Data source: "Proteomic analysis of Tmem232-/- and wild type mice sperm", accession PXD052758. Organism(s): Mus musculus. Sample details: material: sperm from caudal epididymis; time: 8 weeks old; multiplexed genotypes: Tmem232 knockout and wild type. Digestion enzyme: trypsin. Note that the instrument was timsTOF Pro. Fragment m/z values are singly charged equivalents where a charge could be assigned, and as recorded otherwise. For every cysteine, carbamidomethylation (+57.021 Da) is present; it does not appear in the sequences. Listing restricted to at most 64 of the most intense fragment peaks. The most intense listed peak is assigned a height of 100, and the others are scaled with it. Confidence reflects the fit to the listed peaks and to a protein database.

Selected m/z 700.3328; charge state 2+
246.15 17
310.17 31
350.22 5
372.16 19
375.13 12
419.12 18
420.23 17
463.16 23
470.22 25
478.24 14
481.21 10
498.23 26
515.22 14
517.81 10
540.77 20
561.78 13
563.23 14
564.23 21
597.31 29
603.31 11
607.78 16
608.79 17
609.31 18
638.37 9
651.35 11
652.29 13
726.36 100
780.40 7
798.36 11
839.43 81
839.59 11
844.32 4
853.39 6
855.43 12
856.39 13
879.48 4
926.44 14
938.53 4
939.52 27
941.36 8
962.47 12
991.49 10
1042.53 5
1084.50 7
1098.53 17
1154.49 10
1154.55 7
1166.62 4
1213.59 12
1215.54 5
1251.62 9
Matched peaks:
726.36	y6
839.43	y7
597.31	y5
540.77	y9-H2O^2+
420.23	y7^2+
1098.53	y9
246.15	y2
1213.59	y10
481.21	y4-NH3
1154.49	b10
Peptide candidates: {"SVDCVIEVHDAR": "99%"}
Modified residues: only the fixed ones; Elemental formula: C57H94N18O21S; Calculated monoisotopic mass: 1398.6562 Da; Share of listed intensity explained: 38%; Bonds covered: 6 of 11; Protein match: Mitochondrial ribosome-associated GTPase 1 (Mtg1, Q8R2R6); Measured neutral mass: 1398.651 Da; Residues whose order the peaks leave open: S1-V2, C4-V5, V8-D10, A11-R12